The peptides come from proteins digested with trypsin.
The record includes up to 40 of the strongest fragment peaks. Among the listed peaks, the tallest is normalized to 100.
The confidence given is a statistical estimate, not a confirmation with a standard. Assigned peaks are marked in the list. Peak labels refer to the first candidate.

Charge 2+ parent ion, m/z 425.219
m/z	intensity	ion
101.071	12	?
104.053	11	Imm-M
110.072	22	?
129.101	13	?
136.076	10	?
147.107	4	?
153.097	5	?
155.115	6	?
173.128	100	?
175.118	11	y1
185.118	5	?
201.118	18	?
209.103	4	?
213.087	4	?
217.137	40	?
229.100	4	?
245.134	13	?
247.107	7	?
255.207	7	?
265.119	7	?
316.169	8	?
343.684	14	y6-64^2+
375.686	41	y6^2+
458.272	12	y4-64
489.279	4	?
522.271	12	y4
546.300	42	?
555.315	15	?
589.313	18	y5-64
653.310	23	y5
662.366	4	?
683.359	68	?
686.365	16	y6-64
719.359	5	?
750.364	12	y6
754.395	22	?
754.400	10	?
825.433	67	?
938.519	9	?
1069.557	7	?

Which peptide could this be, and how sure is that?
{"VPMM[+15.9949]SLR": "95%"}